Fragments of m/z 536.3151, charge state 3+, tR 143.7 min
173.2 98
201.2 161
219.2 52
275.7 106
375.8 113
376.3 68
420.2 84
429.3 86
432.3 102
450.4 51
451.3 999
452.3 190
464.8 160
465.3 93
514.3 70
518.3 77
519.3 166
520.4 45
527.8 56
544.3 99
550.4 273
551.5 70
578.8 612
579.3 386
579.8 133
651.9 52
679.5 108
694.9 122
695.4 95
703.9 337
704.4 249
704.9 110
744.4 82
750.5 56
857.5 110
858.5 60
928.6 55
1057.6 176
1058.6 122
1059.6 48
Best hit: SLDLDSIIAEVK(+304.21) [99%]
Precursor mass error: +6.4 ppm
Matched intensity: 71%
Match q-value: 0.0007
Measured neutral mass: 1605.923 Da
Assignments: {"a(2)": 173.2, "b(2)": 201.2, "y(2)++": 275.7, "y(4)++": 375.8, "b(8)-H2O++": 420.2, "b(4)": 429.3, "y(5)++": 432.3, "y(1)": 451.3, "y(1) isotope": 452.3, "b(9)++": 464.8, "b(5)": 544.3, "y(2)": 550.4, "y(2) isotope": 551.5, "b(11)++": 578.8, "y(3)": 679.5, "y(10)-H2O++": 694.9, "y(10)++": 703.9, "b(7)": 744.4, "y(4)": 750.5, "b(8)": 857.5, "b(8) isotope": 858.5, "b(9)": 928.6, "b(10)": 1057.6, "b(10) isotope": 1058.6}

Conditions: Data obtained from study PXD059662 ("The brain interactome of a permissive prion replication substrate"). This sample is of Mus musculus origin. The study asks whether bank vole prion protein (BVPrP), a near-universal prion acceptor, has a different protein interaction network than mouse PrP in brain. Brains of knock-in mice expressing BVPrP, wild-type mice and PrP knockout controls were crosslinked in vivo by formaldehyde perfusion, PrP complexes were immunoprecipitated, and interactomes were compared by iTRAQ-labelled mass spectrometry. The sample: material: brain; treatment: in vivo formaldehyde crosslinking (transcardiac perfusion); extract: anti-PrP immunoprecipitation eluate (HuM-D18 Fab), tryptic peptides. Enzyme: trypsin. Spectra were acquired by CID fragmentation; the instrument was Orbitrap Fusion. Fragment tolerance: 0.5 m/z.